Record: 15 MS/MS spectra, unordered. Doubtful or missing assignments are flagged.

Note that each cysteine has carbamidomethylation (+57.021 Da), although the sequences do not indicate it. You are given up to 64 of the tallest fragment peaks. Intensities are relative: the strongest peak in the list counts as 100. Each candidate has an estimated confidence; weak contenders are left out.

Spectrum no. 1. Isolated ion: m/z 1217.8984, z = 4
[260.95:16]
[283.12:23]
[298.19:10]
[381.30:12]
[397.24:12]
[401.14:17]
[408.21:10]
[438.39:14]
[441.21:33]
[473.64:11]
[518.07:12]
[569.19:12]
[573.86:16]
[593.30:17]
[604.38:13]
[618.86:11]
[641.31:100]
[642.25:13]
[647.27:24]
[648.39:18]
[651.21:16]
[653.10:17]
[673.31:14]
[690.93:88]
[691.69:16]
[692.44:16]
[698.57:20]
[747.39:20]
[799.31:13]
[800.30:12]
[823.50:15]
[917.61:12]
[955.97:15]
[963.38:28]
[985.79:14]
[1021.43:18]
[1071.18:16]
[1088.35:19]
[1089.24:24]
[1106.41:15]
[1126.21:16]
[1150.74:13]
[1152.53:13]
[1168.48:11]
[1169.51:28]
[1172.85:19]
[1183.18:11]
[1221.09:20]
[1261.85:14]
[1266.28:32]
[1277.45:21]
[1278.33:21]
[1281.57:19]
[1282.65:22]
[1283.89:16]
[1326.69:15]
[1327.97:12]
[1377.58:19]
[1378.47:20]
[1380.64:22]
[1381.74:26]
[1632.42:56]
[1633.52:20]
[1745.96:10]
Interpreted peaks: b2 at 260.95; b3 at 408.21; b10 2+ at 641.31; b11 2+ at 690.93; b8 at 1021.43; y27 3+ at 1088.35; y28 3+ at 1126.21; b9 at 1168.48; y20 2+ at 1277.45; b10 at 1281.57; y21 2+ at 1326.69; y22 2+ at 1377.58; b11 at 1380.64
Sequence: MEFYESAYFIVLIPSIVITVIFLFFWLFMKETLYDEVLAK
Conf.: very likely, 90%
Could also be: none
Mods: none | Matched intensity: 29% | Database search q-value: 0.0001

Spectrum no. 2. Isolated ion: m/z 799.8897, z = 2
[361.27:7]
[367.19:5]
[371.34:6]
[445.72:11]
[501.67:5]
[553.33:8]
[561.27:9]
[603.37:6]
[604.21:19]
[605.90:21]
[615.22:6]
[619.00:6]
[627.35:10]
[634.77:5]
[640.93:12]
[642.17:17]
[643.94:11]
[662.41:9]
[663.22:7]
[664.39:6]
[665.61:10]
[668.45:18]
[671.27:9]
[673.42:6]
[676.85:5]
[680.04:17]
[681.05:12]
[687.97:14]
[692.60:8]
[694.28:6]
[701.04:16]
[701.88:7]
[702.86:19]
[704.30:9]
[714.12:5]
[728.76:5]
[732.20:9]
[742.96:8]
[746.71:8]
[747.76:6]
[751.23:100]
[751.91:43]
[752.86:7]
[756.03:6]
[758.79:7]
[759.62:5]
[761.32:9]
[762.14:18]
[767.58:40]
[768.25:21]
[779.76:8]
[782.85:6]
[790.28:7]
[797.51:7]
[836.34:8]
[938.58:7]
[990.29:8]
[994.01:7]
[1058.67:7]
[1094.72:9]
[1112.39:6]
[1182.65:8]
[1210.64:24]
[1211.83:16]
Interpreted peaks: a4 at 361.27; y3 at 367.19; b4-H2O at 371.34; y11 2+ at 605.90; y12 2+ at 662.41; b7 at 704.30; y7 at 767.58; y11 at 1210.64; y11 isotope at 1211.83
Sequence: SSTIPAM(ox)KDDGIGYK
Conf.: very likely, 90%
Could also be: none
Mods: oxidation on M7 | Matched intensity: 18% | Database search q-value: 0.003

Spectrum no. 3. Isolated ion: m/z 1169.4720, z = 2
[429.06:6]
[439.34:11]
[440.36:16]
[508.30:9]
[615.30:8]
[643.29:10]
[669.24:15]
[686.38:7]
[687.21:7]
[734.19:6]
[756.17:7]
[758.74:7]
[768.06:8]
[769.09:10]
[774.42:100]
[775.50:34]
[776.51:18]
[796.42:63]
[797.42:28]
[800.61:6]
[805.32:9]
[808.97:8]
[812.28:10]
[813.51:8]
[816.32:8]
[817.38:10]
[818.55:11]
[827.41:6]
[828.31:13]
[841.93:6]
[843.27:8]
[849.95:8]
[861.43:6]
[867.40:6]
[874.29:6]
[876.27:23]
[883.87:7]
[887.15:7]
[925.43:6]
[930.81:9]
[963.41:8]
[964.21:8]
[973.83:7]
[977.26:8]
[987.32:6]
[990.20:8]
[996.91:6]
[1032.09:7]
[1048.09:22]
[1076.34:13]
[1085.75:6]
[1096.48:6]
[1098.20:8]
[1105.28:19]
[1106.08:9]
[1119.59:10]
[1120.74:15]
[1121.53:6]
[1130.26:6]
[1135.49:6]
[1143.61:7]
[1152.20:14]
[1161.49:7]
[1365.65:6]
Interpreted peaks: b4 at 440.36; b6-H2O at 686.38; b7 at 817.38; y17 2+ at 1048.09
Sequence: QDPVTYISETDEEDDFM(ox)CK
Conf.: toss-up, 60%
Could also be: none

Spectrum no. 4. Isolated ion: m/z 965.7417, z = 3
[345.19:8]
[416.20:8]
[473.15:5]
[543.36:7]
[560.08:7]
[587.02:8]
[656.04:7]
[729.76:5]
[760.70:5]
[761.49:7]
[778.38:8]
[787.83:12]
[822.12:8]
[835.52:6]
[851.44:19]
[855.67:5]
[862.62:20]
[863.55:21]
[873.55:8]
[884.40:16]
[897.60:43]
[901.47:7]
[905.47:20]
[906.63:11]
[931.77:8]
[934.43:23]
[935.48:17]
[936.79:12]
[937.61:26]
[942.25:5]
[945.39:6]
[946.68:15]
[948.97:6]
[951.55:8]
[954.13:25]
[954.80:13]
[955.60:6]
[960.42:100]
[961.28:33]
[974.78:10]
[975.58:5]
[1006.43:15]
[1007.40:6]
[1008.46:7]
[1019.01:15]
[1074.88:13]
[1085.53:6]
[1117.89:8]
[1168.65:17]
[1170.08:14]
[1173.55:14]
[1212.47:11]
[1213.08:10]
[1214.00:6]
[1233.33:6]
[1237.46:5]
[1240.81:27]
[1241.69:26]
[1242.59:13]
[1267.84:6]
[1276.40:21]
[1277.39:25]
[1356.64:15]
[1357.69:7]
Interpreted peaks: b3 at 345.19; b4 at 416.20; b5 at 473.15; b11 2+ at 543.36; b6 at 560.08; b12 2+ at 587.02; y7 at 778.38; y8 at 835.52; y17 2+ at 862.62; b19 2+ at 945.39; y19 2+ at 974.78; y10 at 1006.43; y10 isotope at 1007.40; y21 2+ at 1074.88; b11 at 1085.53; y22 2+ at 1117.89; y23 2+ at 1168.65; y24 2+ at 1212.47; y25 2+ at 1240.81; y26 2+ at 1276.40
Sequence: SPCAGSTSLSHSPGCSSTQGNGENSTEAK
Conf.: very likely, 90%
Could also be: none
Mods: only the fixed ones | Matched intensity: 25% | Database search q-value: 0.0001

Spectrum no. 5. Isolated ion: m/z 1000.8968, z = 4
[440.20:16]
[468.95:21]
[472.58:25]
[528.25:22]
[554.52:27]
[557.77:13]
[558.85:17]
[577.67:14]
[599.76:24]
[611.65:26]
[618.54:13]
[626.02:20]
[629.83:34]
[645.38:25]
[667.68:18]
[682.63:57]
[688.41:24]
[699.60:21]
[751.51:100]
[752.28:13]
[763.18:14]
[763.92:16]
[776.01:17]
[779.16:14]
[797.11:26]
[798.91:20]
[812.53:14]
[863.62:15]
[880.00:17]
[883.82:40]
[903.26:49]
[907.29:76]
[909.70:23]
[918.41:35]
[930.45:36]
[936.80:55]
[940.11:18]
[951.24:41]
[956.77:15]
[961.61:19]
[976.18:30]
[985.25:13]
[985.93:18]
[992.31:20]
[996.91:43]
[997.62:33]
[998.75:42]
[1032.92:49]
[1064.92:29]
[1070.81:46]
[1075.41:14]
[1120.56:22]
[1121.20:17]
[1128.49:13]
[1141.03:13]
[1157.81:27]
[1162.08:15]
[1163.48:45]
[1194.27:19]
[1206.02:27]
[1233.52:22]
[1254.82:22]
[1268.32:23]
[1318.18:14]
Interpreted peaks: b6 at 645.38; y20 3+ at 779.16; b8 at 907.29; y27 3+ at 998.75; y29 3+ at 1070.81; y18 2+ at 1075.41; y10 at 1233.52; y23 2+ at 1318.18
Sequence: AEGEEEM(ox)DTGADDQDGDAAQHPEEHSEEQQQSVEEK
Conf.: very likely, 90%
Could also be: none
Mods: oxidation on M7 | Matched intensity: 15% | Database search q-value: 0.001

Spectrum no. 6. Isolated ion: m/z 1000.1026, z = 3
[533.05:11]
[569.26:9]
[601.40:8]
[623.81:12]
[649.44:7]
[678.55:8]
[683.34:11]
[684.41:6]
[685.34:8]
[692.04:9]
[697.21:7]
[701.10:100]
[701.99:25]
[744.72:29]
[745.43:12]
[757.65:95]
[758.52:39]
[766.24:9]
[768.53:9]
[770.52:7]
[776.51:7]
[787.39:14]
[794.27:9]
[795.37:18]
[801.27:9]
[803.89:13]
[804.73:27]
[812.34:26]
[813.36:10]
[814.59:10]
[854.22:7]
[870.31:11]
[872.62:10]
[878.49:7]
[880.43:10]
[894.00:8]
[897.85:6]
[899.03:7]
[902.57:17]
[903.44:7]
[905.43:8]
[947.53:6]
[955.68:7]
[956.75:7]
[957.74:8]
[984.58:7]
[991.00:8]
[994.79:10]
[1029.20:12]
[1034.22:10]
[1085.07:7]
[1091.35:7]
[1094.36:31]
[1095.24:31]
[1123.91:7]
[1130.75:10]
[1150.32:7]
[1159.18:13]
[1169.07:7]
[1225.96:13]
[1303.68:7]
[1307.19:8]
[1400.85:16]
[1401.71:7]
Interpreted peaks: y11 2+ at 623.81; b6 at 683.34; b6 isotope at 684.41; y13 2+ at 701.10; y14 2+ at 744.72; b7-H2O or y15 2+ at 794.27; b7-NH3 at 795.37; b7 at 812.34; b7 isotope at 813.36; y21-H2O 2+ at 1085.07; y21 2+ at 1094.36; y12 at 1303.68; y13 at 1400.85; y13 isotope at 1401.71
Sequence: ENPDQVEPEDGSDVSPGPNSEDSIEEVK
Conf.: very likely, 90%
Could also be: none
Mods: none | Matched intensity: 32% | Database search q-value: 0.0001

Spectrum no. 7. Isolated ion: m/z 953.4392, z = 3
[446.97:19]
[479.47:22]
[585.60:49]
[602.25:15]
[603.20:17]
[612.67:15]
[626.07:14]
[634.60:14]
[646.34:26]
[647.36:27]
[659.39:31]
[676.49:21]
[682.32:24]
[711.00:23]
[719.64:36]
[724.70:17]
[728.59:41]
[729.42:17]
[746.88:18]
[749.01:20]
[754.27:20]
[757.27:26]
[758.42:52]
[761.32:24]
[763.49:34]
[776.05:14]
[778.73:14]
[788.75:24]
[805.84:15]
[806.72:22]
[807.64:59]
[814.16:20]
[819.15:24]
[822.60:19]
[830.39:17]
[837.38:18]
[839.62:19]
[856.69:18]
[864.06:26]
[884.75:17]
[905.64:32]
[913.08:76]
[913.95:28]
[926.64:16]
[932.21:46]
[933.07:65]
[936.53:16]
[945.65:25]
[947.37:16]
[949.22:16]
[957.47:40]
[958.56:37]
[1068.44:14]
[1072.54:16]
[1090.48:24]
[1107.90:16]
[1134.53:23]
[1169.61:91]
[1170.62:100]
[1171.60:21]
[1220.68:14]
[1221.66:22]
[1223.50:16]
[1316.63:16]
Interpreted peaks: b7 2+ at 446.97; y9 2+ at 479.47; y11 2+ at 585.60; y6 at 646.34; b12 2+ at 728.59; y7 at 761.32; y9 at 957.47; y10 at 1072.54; b9 at 1134.53; y11 at 1169.61; b10 at 1221.66; y12 at 1316.63
Sequence: RQFDEESLESFSSM(ox)PDPVDPTTVTK
Conf.: near certain, 99%
Could also be: none
Mods: oxidation on M14 | Matched intensity: 22% | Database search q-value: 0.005

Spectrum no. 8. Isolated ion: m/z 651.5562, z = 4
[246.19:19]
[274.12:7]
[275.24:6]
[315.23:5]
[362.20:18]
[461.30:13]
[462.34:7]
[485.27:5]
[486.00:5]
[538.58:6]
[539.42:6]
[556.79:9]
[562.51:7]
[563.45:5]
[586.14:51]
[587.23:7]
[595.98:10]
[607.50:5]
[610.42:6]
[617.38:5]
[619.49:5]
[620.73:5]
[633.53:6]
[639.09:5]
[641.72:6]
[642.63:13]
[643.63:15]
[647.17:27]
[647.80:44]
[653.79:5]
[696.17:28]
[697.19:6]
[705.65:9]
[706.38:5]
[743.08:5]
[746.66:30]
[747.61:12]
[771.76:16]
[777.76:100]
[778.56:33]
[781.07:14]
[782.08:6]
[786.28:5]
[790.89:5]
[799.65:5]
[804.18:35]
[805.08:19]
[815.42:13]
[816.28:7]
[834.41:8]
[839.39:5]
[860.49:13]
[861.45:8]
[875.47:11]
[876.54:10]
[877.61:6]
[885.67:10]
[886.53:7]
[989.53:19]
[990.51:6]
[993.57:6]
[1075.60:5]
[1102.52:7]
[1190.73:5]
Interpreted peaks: a2 at 246.19; b2 at 274.12; y4-H2O at 485.27; b9 2+ at 556.79; y10 2+ at 595.98; b10 2+ at 607.50; y5 at 617.38; y11-H2O 2+ at 643.63; precursor-H2O 4+ at 647.17; y12 2+ at 696.17; y18 3+ at 705.65; y13 2+ at 746.66; y20 3+ at 777.76; y14 2+ at 804.18; y21 3+ at 815.42; b7 at 834.41; y7 at 875.47; y15 2+ at 885.67; y17 2+ at 993.57; y9 at 1075.60; y10 at 1190.73
Sequence: CLSEKDTYDTSIDSLEENLDKK
Conf.: near certain, 99%
Could also be: none
Mods: only the fixed ones | Matched intensity: 45% | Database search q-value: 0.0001

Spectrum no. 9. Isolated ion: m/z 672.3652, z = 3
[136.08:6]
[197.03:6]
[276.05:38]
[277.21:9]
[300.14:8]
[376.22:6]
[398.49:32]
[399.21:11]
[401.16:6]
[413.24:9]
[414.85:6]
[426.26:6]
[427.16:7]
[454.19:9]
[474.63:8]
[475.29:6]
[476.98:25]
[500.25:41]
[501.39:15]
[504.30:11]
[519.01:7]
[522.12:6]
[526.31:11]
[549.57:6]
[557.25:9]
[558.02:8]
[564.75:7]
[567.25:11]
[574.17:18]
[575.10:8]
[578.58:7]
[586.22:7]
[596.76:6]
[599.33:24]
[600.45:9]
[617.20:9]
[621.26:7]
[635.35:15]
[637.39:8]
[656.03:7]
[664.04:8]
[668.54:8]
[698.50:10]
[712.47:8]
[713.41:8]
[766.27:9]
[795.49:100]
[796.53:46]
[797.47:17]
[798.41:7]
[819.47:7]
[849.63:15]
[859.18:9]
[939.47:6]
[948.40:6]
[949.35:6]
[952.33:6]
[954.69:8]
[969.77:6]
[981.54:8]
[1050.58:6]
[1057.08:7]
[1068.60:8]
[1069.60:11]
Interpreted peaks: y5 2+ at 300.14; y7 2+ at 398.49; b9 2+ at 474.63; y4 at 500.25; y4 isotope at 501.39; b5-H2O at 504.30; b5 at 522.12; y5 at 599.33; y5 isotope at 600.45; b6 at 635.35; y6 at 698.50; y7 at 795.49; y7 isotope at 796.53; b8 at 819.47; b9 at 948.40; y10-NH3 at 1050.58
Sequence: YTASVLIAESGQPVVPLDR
Conf.: near certain, 99%
Could also be: none
Mods: none | Matched intensity: 44% | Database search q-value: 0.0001

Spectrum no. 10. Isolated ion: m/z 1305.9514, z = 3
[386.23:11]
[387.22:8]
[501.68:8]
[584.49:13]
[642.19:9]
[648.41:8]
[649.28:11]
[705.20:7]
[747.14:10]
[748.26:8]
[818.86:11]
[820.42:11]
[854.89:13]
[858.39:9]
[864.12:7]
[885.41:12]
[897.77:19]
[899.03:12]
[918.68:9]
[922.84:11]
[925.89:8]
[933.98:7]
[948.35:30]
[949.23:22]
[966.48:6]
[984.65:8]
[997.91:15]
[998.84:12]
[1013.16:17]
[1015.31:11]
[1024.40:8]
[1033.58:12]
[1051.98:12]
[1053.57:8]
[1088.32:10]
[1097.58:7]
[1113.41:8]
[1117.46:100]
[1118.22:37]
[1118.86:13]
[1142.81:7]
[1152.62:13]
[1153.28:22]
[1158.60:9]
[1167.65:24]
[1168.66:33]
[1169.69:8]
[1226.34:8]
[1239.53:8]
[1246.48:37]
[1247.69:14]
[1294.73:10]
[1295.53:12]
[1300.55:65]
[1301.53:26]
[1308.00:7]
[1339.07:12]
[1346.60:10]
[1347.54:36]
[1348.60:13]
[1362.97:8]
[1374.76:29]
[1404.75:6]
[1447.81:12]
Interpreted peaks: y3 at 386.23; y10 2+ at 584.49; y11 2+ at 648.41; a7 at 649.28; y12 2+ at 705.20; b8-NH3 or y6 at 747.14; y16 2+ at 897.77; y17 2+ at 948.35; y19 2+ at 1033.58; y21 2+ at 1117.46; y22 2+ at 1152.62; y10 at 1167.65; y11 at 1295.53; y26 2+ at 1346.60; y28 2+ at 1447.81
Sequence: QDDSGSSSEESDSDGEAPAAVTSAQVIKPPLIFVDPNR
Conf.: very likely, 90%
Could also be: none
Mods: none | Matched intensity: 29% | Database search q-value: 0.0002

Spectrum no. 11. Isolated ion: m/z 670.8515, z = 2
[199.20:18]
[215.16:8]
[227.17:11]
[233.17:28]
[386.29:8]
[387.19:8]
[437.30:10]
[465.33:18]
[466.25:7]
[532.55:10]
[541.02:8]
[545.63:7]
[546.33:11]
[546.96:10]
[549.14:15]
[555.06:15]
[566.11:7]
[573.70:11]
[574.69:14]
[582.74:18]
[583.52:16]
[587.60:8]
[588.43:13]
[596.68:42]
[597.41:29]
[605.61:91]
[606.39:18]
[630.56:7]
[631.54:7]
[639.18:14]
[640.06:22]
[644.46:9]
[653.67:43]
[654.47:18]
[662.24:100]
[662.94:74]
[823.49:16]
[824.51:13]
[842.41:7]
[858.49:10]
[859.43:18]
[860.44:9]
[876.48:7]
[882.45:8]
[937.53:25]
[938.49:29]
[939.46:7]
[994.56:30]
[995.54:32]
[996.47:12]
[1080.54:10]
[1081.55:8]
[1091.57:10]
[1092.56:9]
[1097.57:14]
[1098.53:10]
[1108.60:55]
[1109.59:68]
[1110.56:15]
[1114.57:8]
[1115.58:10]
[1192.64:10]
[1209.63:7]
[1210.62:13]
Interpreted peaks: b5 at 574.69; y5 at 582.74; y12-H2O 2+ at 596.68; y12 2+ at 605.61; b6 at 631.54; y6 at 653.67; y6 isotope at 654.47; precursor-H2O 2+ at 662.24; b11 at 1109.59; b11 isotope at 1110.56
Sequence: MQRTGGGAPRPGR
Conf.: near certain, 98%
Could also be: none
Mods: none | Matched intensity: 34% | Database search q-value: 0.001

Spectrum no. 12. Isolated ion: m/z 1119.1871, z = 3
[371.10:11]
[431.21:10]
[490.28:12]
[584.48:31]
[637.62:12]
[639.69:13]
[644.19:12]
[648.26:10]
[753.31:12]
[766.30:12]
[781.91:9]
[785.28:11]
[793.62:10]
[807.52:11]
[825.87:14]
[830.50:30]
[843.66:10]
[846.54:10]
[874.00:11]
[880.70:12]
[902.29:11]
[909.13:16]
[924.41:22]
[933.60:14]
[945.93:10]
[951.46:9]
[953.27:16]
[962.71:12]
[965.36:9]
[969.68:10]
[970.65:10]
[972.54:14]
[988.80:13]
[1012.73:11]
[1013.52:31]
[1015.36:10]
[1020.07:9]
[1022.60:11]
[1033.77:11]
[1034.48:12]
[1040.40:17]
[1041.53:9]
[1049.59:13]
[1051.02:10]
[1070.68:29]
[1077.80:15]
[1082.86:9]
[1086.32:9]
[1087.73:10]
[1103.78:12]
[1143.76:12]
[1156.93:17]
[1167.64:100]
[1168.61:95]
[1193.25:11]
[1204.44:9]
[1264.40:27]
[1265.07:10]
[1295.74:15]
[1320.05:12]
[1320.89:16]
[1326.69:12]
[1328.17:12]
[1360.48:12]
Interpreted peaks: y4 at 490.28; y10 2+ at 584.48; b9 at 830.50; y8 or y18-H2O 2+ at 969.68; y9 at 1070.68; b24 2+ at 1143.76; y10 at 1167.64; y11 at 1295.74
Sequence: LLDAASDGSPLSESGGENGTTTQPTYTSQVM(ox)PK
Conf.: toss-up, 60%
Could also be: none

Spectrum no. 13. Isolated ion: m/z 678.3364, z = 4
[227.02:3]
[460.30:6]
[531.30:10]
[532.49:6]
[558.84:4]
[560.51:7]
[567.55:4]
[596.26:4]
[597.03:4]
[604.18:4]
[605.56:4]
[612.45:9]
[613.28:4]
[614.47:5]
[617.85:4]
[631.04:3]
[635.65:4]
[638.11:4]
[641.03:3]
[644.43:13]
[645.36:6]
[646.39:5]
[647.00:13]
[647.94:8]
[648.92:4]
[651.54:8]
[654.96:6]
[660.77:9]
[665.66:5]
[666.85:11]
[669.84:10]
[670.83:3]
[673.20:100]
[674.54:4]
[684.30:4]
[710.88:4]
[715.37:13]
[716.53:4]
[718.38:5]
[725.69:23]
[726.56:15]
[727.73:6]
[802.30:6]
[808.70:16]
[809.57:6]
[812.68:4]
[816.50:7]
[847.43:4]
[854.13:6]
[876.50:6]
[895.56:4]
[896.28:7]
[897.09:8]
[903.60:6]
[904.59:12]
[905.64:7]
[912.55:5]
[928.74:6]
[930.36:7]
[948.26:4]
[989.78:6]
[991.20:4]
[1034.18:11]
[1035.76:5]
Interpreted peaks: y4 at 460.30; y5 at 531.30; y6 at 644.43; y6 isotope at 645.36; y7 at 715.37; y7 isotope at 716.53; b12 2+ at 725.69; y8 at 816.50; b14 2+ at 854.13; y9 at 903.60; b15 2+ at 904.59; b18 2+ at 1034.18
Sequence: KHIKEEPLSEEEPCTSTAIASPEK
Conf.: very likely, 90%
Could also be: none
Mods: only the fixed ones | Matched intensity: 23% | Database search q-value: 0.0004

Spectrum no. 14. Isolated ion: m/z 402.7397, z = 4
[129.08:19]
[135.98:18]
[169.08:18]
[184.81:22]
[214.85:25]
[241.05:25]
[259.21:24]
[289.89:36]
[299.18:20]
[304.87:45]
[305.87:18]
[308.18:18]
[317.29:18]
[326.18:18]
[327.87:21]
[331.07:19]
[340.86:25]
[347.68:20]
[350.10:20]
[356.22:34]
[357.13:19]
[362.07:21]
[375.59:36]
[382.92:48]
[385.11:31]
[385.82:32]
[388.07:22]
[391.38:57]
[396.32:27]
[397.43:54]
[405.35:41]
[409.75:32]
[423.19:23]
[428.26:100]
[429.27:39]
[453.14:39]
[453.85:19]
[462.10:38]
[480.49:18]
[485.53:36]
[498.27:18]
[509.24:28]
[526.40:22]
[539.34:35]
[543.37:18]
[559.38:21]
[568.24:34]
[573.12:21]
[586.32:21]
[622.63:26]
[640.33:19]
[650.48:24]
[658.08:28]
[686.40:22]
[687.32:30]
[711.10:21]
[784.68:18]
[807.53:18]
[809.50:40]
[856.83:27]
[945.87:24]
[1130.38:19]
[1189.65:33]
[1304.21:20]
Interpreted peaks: y1-H2O or b2 2+ at 129.08; y4 2+ at 214.85; y3 at 331.07; b3 at 356.22; b7-H2O 2+ at 396.32; b7 2+ at 405.35; y4 at 428.26; y4 isotope at 429.27; b8 2+ at 462.10; b4 at 485.53; y9 2+ at 498.27; b9 2+ at 526.40; y6 at 686.40; b7 at 809.50
Sequence: KKVEQPVIEEPALK
Conf.: near certain, 99%
Could also be: none
Mods: none | Matched intensity: 27% | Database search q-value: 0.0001

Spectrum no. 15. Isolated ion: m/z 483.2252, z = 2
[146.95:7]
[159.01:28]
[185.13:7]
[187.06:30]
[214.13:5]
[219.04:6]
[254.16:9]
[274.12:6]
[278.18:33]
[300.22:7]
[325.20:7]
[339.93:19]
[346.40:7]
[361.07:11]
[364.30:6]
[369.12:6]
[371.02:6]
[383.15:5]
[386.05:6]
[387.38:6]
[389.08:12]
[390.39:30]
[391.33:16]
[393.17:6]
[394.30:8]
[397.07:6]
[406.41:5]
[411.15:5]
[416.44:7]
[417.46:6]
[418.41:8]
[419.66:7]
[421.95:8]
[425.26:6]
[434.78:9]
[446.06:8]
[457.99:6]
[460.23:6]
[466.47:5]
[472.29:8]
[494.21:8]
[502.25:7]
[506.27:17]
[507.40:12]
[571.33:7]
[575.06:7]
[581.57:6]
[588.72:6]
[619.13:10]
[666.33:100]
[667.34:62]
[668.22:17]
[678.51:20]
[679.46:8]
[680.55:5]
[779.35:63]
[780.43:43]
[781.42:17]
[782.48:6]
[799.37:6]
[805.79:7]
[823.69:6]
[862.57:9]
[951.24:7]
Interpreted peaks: a2 at 159.01; b2 at 187.06; y2 at 278.18; b3 at 300.22; y6 2+ at 390.39; y3 at 393.17; b4 at 460.23; y4 at 506.27; y5 at 666.33; y6 at 779.35
Sequence: DALCLDMK
Conf.: near certain, 99%
Could also be: none
Mods: only the fixed ones | Matched intensity: 38% | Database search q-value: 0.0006

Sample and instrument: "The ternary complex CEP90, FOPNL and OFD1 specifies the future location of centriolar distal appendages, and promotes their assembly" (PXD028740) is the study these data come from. Species: Homo sapiens. The sample: strain: HEK293 Flp-In T-REx; material: centrosome-nucleus complexes; extract: streptavidin pull-down (BioID). Cleavage enzyme: trypsin. Measured on Orbitrap Fusion (CID). Fragment tolerance: 0.5 m/z.